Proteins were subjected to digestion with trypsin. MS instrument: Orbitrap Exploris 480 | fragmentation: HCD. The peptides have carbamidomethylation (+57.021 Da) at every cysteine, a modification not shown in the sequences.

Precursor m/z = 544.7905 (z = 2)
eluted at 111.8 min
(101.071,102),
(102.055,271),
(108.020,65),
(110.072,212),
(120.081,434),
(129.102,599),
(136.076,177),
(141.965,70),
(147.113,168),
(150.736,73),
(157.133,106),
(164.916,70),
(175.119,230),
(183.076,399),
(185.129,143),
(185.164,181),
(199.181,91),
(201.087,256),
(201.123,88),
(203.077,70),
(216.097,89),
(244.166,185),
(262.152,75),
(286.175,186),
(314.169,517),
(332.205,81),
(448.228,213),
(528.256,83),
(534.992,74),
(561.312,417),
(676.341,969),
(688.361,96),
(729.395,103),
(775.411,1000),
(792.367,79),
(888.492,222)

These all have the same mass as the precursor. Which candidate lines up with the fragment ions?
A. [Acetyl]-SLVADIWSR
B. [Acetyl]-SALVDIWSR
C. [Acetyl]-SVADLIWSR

(B)
Matched ions (b and y): 6 for A, 10 for B and 5 for C.

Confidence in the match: very strong
Interpreted peaks: 775.411 = y6; 676.341 = y5; 314.169 = b3; 561.312 = y4; 183.076 = b2-H2O; 102.055 = a1; 201.087 = b2; 175.119 = y1; 888.492 = y7; 448.228 = y3; 286.175 = a3; 185.129 = int(AL); 157.133 = int(AL-CO); 528.256 = b5; 262.152 = y2